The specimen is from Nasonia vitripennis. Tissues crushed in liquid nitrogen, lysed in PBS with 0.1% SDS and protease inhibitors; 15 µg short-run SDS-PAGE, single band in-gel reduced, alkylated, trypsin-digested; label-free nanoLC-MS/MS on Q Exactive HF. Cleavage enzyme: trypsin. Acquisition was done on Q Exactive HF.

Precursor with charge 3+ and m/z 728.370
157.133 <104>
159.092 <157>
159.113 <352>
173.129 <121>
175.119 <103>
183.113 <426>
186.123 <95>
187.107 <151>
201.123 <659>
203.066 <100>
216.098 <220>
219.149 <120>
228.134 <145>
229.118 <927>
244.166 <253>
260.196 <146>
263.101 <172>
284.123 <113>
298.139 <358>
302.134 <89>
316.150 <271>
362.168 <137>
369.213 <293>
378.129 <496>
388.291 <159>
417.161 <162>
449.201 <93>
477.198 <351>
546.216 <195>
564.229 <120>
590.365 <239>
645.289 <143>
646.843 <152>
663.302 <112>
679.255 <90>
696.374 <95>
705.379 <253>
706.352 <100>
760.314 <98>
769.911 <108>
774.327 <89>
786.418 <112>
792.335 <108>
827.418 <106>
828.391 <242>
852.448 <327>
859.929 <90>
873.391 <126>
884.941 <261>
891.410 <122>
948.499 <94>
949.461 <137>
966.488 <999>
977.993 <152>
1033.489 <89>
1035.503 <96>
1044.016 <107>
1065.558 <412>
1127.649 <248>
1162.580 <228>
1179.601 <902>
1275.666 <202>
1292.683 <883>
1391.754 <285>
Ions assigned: 159.113: internal SV-CO, 187.107: internal SV, 201.123: a2, 203.066: internal DS, 228.134: internal LN, 229.118: b2, 260.196: y2, 263.101: internal DF, 284.123: internal DSV-H2O, 298.139: b3-H2O, 302.134: internal DSV, 316.150: b3, 362.168: internal DFV, 378.129: internal DDF, 388.291: y3, 417.161: internal DSVD, 477.198: internal VDDF, 646.843: y11^2+, 696.374: y12^2+, 705.379: y6, 769.911: y13^2+, 774.327: b7-H2O, 792.335: b7, 827.418: y14^2+, 852.448: y7, 873.391: b8-H2O, 884.941: y15^2+, 891.410: b8, 949.461: y8-NH3, 966.488: y8, 977.993: y17^2+, 1035.503: y18^2+, 1065.558: y9, 1162.580: y10-NH3, 1179.601: y10, 1275.666: y11-NH3, 1292.683: y11, 1391.754: y12
Call: LDSVDDFVLNVNFDSDKLK
Match probability: 99%
Modifications: none | Theoretical neutral mass: 2182.0794 Da | Matched intensity: 73% | Bond coverage: 15 of 18 | From protein: Apolipophorins (100120378, A0A7M7G5E8) | Protein positions: 1933-1951 | Observed mass: 2182.088 Da